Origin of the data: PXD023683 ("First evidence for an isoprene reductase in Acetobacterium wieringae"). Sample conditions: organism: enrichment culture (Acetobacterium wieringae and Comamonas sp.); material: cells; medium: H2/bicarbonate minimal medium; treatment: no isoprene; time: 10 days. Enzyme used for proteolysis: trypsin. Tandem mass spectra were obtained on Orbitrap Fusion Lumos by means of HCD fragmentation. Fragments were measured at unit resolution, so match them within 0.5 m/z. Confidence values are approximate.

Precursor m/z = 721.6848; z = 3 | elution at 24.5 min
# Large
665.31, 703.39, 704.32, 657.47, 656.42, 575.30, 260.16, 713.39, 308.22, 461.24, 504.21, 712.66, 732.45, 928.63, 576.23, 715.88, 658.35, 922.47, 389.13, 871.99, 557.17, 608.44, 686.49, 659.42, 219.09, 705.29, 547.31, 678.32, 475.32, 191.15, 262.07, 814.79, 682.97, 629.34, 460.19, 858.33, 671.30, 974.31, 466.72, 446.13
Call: AVHLDSHN[Deamidated]GGAAGDKGVSINDK (confidence 75%)
Precursor neutral mass: 2162.033 Da
Peaks accounted for: 262.07 [y2]; 308.22 [b3]; 466.72 [b9++]; 657.47 [y6-H2O]; 658.35 [y6-H2O isotope]; 665.31 [y20+++]; 715.88 [prec-H2O+++]; 732.45 [y7]; 814.79 [y17++]; 858.33 [b8-NH3]; 871.99 [y18++]; 928.63 [y19++]